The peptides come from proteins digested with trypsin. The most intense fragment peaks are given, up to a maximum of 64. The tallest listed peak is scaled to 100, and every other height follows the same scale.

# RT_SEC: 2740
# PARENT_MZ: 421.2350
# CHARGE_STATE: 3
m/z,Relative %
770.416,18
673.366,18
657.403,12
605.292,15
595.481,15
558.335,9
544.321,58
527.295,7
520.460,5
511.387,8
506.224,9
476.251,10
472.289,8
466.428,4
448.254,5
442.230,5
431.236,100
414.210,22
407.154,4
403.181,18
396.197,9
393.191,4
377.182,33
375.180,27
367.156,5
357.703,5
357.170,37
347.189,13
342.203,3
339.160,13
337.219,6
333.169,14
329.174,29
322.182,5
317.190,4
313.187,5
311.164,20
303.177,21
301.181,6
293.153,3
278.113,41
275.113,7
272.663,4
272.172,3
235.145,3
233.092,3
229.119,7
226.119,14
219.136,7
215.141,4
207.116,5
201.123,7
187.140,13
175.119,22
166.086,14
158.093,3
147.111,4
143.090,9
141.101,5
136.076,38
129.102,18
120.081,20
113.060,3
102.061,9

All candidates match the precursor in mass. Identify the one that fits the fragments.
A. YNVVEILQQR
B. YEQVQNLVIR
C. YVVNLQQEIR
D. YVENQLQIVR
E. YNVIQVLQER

YNVVEILQQR, choice A.

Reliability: 99%
Assignments:
  175.12 y1
  303.18 y2
  431.24 y3
  544.32 y4
  272.66 y4^2
  657.40 y5
  278.11 b2
  377.18 b3
  476.25 b4
  605.29 b5
  158.09 y1-NH3
  414.21 y3-NH3
  527.30 y4-NH3
  448.25 a4
  201.12 int(VE-CO)
  229.12 int(VE)
  313.19 int(NVV)
  342.20 int(VEI)
  442.23 int(NVVE)
  136.08 Y immonium